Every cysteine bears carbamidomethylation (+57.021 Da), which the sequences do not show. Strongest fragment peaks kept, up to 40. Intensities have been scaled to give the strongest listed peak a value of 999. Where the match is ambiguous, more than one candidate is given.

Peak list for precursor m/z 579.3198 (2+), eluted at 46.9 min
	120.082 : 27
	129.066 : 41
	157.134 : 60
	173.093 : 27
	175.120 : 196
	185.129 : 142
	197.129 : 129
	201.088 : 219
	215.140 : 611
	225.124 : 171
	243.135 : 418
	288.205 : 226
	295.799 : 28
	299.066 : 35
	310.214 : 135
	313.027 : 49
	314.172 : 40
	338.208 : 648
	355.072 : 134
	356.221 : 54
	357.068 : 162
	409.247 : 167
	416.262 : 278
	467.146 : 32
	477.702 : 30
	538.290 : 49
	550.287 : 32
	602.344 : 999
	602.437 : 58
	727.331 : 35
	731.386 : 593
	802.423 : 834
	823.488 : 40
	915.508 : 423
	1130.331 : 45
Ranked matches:
- ELLAEWQLR - secure, 99%
Modifications: none | Molecular formula: C53H84N14O15 | Mass error: +0.9 ppm | Bonds covered: 7 of 8 | Protein match: Transmembrane channel-like protein 6 (TMC6, Q7Z403) | Order taken from the database: E1-L2
Peak assignments:
| m/z | ion |
|---|---|
| 157.13 | internal-LA-CO |
| 173.09 | internal-AE-CO |
| 175.12 | y1 |
| 185.13 | internal-LA |
| 201.09 | internal-AE |
| 215.14 | a2 |
| 225.12 | b2-H2O |
| 243.14 | b2 |
| 288.21 | y2 |
| 314.17 | internal-LAE |
| 338.21 | b3-H2O |
| 356.22 | b3 |
| 409.25 | b4-H2O |
| 416.26 | y3 |
| 538.29 | b5-H2O |
| 602.34 | y4 |
| 731.39 | y5 |
| 802.42 | y6 |
| 915.51 | y7 |

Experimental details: The sample analysed here came from Homo sapiens. The proteins had been digested by trypsin. Fragmentation type: HCD.